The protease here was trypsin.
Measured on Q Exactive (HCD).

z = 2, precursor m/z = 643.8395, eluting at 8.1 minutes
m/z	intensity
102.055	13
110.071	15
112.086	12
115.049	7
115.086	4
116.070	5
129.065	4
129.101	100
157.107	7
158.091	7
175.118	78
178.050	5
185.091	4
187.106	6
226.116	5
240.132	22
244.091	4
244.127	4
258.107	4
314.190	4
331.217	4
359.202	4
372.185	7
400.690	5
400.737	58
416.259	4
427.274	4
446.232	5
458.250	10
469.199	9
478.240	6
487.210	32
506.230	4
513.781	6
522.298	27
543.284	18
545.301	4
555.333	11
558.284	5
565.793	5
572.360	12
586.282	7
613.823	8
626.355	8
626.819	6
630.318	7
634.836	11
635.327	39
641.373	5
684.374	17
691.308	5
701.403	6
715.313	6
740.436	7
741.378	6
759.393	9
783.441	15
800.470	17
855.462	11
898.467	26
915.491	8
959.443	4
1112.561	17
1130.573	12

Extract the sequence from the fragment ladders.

Charge 2+ and m/z 643.8395 put the neutral mass of the precursor at 1285.664 Da.

y series (read from the C-terminus; start 19.018, water plus a proton):
y1 175.118: +156.100 = R
y2 331.217: +156.099 = R
y4 572.360: +241.143 = a gap that fits L/I + Q (order open)
y5 701.403: +129.043 = E
y6 800.470: +99.067 = V
y7 915.491: +115.021 = D
Last y ion to whole peptide (MH+): 371.18 = an unresolved gap

Reading the b ions from the N-terminus, with a proton (1.007) as the start:
b 115.049: +114.042 = tentatively N, or G + G
b 244.091: +129.042 = E
b 372.185: +128.094 = K
b 487.210: +115.025 = D
b 586.282: +99.072 = V
b 715.313: +129.031 = E
b 1112.561: +397.248 = an unresolved gap
(MH+ - H2O) less the final b ion: 156.10 = R

Sequence with mass gaps: <114.042>EKDVE<241.143>RR.

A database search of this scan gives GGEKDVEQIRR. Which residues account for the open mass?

- GG: calculated 114.043, observed 114.042
- QI: calculated 241.143, observed 241.143
Peptide mass: 1285.674 Da (calculated).

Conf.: very strong, 99%
Marked peaks:
m/z 175.118: y1
m/z 400.737: y6(2+)
m/z 635.327: prec-NH3(2+)
m/z 487.210: b5
m/z 522.298: y8(2+)
m/z 898.467: y7-NH3
m/z 1112.561: b10
m/z 800.470: y6
m/z 684.374: y5-NH3
m/z 783.441: y6-NH3
m/z 102.055: imm E
m/z 112.086: imm R-NH3
m/z 572.360: y4
m/z 555.333: y4-NH3
m/z 634.836: prec-H2O(2+)
m/z 458.250: y7(2+)
m/z 469.199: b5-H2O
m/z 915.491: y7
m/z 158.091: y1-NH3
m/z 115.049: b2
m/z 372.185: b4
m/z 586.282: b6
m/z 157.107: y1-H2O
m/z 715.313: b7
m/z 513.781: y8-NH3(2+)
m/z 701.403: y5
m/z 558.284: a6
m/z 314.190: y2-NH3
m/z 427.274: y3-NH3
m/z 258.107: int(EQ)
m/z 244.127: int(KD)
m/z 244.091: b3
m/z 331.217: y2